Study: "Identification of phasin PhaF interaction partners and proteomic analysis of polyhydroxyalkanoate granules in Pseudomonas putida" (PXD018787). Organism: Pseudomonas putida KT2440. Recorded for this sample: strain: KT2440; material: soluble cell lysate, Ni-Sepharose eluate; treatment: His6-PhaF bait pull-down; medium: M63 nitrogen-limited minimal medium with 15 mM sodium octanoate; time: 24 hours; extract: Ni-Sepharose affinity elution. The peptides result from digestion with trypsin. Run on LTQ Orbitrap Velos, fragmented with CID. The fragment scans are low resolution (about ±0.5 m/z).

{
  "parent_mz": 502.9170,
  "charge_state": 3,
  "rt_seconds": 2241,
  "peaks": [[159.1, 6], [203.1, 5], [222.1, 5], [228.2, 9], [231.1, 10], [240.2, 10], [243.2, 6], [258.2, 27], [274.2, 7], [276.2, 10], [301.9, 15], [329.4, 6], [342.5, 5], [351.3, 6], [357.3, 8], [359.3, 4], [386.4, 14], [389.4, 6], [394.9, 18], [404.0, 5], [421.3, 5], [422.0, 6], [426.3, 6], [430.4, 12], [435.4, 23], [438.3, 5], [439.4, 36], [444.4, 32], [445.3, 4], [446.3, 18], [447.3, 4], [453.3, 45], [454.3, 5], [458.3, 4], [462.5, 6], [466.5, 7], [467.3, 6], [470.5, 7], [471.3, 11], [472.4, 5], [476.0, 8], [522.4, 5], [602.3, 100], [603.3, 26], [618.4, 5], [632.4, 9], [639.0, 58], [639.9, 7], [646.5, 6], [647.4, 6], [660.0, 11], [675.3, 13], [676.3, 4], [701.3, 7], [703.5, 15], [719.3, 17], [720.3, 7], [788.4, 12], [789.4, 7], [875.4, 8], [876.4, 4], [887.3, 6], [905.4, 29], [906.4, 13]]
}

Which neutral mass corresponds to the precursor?
Mass (neutral) 1505.729 Da, computed as (m/z − 1.00728) × 3.

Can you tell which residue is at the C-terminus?
It is lysine (K).

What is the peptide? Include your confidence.
TEKEGSSWVGGIEK (confident)

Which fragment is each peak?
159.1 (immonium W), 203.1 (a2), 231.1 (b2), 258.2 (y2-H2O), 276.2 (y2), 301.9 (y6++), 359.3 (b3), 394.9 (y7++), 438.3 (y8++), 444.4 (b8-H2O++), 446.3 (y4), 447.3 (y4 iso1), 453.3 (b8++), 602.3 (y6), 603.3 (y6 iso1), 632.4 (b6), 639.0 (y12++), 701.3 (b7-H2O), 703.5 (y13++), 719.3 (b7), 720.3 (b7 iso1), 788.4 (y7), 789.4 (y7 iso1), 875.4 (y8), 876.4 (y8 iso1), 887.3 (b8-H2O), 905.4 (b8), 906.4 (b8 iso1)

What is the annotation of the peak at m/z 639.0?
It is y12++ at m/z 639.0: the last 12 residues (KEGSSWVGGIEK), charge 2+.

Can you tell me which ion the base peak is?
m/z 602.3 is y6: the last 6 residues (VGGIEK), charge 1+.